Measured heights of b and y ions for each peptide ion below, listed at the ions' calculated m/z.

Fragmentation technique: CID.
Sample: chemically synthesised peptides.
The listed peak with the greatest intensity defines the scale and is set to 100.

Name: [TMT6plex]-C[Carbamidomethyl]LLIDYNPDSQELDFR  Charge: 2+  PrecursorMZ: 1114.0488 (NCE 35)
322.19  13 y2
390.20  18 b1
437.21  1 y3
503.28  25 b2
505.23  1 y8 2+
550.30  4 y4
616.37  42 b3
679.34  9 y5
729.45  29 b4
749.83  1 y12 2+
807.40  2 y6
844.48  100 b5
862.91  2 y14 2+
894.43  83 y7
919.45  1 y15 2+
1007.54  21 b6
1009.46  5 y8
1121.59  22 b7
1218.64  3 b8
1220.55  15 y10
1333.67  35 b9
1383.62  72 y11
1420.70  2 b10
1498.64  28 y12
1548.76  5 b11
1611.73  16 y13
1677.80  4 b12
1724.81  8 y14
1790.88  3 b13
1837.90  5 y15
1905.91  26 b14

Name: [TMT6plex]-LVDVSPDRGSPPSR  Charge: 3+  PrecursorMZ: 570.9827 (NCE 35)
175.12  3 y1
343.25  4 b1
359.20  1 y3
378.71  49 y7 2+
436.22  1 y8 2+
442.32  3 b2
456.26  10 y4
484.75  8 y9 2+
528.27  3 y10 2+
543.29  3 y5
556.32  13 b8 2+
557.35  100 b3
577.80  61 y11 2+
584.83  1 b9 2+
600.31  12 y6
628.35  12 b10 2+
635.31  3 y12 2+
656.42  6 b4
676.87  1 b11 2+
684.85  8 y13 2+
725.40  2 b12 2+
743.45  8 b5
756.41  2 y7
768.91  19 b13 2+
955.53  8 b7

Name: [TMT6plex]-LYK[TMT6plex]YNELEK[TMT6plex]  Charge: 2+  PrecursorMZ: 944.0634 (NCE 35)
343.25  18 b1
376.28  49 y1
505.32  16 y2
506.32  26 b2
512.78  2 y6 2+
618.40  56 y3
635.37  21 b6 2+
691.41  23 y7 2+
691.91  3 b7 2+
747.45  21 y4
756.43  36 b8 2+
772.94  70 y8 2+
861.49  29 y5
863.58  48 b3
1024.55  55 y6
1026.64  19 b4
1140.68  22 b5
1269.72  65 b6
1381.81  33 y7
1382.81  44 b7
1511.85  100 b8
1544.87  28 y8

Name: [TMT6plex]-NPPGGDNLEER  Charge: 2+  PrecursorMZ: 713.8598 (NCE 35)
304.16  21 y2
344.21  65 b1
433.20  1 y3
441.27  8 b2
493.73  8 y9 2+
538.32  1 b3
542.26  31 y10 2+
546.29  2 y4
595.34  2 b4
652.36  2 b5
660.33  61 y5
767.39  47 b6
832.38  2 y7
881.43  6 b7
889.40  9 y8
986.45  16 y9
994.52  6 b8
1083.51  100 y10
1123.56  28 b9
1252.60  11 b10

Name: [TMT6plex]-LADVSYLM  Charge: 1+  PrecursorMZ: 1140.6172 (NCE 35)
343.25  3 b1
414.29  5 b2
529.32  46 b3
628.39  24 b4
715.42  28 b5
878.48  57 b6
991.57  100 b7

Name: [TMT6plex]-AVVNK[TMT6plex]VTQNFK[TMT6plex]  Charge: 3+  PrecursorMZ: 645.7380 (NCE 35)
301.21  31 b1
376.28  34 y1
400.28  34 b2
485.83  66 b5 2+
499.34  19 b3
523.34  22 y2
535.36  100 b6 2+
585.88  50 b7 2+
613.39  28 b4
637.39  38 y3
649.91  3 b8 2+
661.91  12 y7 2+
706.93  53 b9 2+
718.93  47 y8 2+
765.45  25 y4
768.47  72 y9 2+
780.47  31 b10 2+
818.00  56 y10 2+
866.49  66 y5
965.56  19 y6
1069.71  6 b6

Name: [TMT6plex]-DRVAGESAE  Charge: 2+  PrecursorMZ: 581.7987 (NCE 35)
219.10  6 y2
306.13  4 y3
336.21  6 b4 2+
345.20  8 b1
364.72  22 b5 2+
409.70  2 y8 2+
429.24  100 b6 2+
435.17  3 y4
472.75  98 b7 2+
492.19  11 y5
501.30  48 b2
508.27  78 b8 2+
563.23  32 y6
600.37  9 b3
662.30  16 y7
671.40  18 b4
728.43  11 b5
818.40  3 y8
857.47  19 b6
944.50  7 b7
1015.54  10 b8

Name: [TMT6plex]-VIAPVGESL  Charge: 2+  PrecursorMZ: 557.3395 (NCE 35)
219.13  38 y2
329.24  4 b1
348.18  2 y3
405.20  17 y4
442.32  13 b2
504.27  2 y5
513.36  34 b3
601.32  25 y6
672.36  8 y7
709.48  47 b5
766.50  8 b6
785.44  2 y8
895.55  100 b7
982.58  4 b8